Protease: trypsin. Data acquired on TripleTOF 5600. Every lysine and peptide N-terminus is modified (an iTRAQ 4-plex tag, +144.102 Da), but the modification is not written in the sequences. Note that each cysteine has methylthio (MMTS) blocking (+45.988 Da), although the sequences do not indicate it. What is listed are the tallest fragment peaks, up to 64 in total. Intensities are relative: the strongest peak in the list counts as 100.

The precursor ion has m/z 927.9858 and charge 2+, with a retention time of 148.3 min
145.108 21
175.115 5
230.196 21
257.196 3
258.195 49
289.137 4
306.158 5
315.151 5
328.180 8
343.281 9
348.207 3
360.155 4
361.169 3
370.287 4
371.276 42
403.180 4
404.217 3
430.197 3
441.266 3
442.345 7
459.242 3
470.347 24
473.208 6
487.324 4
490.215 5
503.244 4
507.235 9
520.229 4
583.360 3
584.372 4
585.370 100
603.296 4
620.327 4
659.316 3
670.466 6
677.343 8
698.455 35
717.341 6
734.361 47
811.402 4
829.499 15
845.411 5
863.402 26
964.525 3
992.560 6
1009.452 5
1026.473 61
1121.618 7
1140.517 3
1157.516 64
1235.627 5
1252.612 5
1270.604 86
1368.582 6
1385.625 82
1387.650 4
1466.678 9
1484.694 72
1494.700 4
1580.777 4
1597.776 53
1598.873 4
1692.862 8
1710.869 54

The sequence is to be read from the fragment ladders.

Neutral precursor mass: 1853.957 Da, from m/z 927.9858 at charge 2+.

Series: y; read from: C-terminus; start: water plus a proton (19.018):
y2 306.158: +287.140 = perhaps M + R, or T + W (order unknown)
y4 507.235: +201.077 = perhaps N + S (order unknown)
y5 620.327: +113.092 = L/I
y6 677.343: +57.016 = G
y7 734.361: +57.018 = G
y8 863.402: +129.041 = E
y9 1026.473: +163.071 = Y
y10 1157.516: +131.043 = M
y11 1270.604: +113.088 = L/I
y12 1385.625: +115.021 = D
y13 1484.694: +99.069 = V
y14 1597.776: +113.082 = L/I
Mass difference, last y ion to MH+: 257.19 = L/I with the terminal +144.10

b ladder, starting at 1.007 for a proton, read from the N-terminus:
b1 258.195: +257.188 = L/I with the terminal +144.10
b2 371.276: +113.081 = L/I
b3 470.347: +99.071 = V
b4 585.370: +115.023 = D
b5 698.455: +113.085 = L/I
b6 829.499: +131.044 = M
b7 992.560: +163.061 = Y
b8 1121.618: +129.058 = E

Result: LLVDLMYEGGL[201.077][287.140], incomplete where a mass is shown. L = Leu or Ile.

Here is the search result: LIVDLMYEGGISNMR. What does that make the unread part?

- SN: calculated 201.075, observed 201.077
- MR: calculated 287.142, observed 287.140
Total: 1853.950 Da calculated, 1853.957 Da from the precursor.

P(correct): 99%
Fragment ions: 306.158 (y2) | 507.235 (y4) | 620.327 (y5) | 677.343 (y6) | 734.361 (y7) | 863.402 (y8) | 1026.473 (y9) | 1157.516 (y10) | 1270.604 (y11) | 1385.625 (y12) | 1484.694 (y13) | 1597.776 (y14) | 258.195 (b1) | 371.276 (b2) | 470.347 (b3) | 585.370 (b4) | 698.455 (b5) | 829.499 (b6) | 992.560 (b7) | 1121.618 (b8) | 1235.627 (b10) | 289.137 (y2-NH3) | 403.180 (y3-NH3) | 490.215 (y4-NH3) | 603.296 (y5-NH3) | 717.341 (y7-NH3) | 1009.452 (y9-NH3) | 1368.582 (y12-NH3) | 1466.678 (y13-H2O) | 230.196 (a1) | 343.281 (a2) | 442.345 (a3) | 670.466 (a5)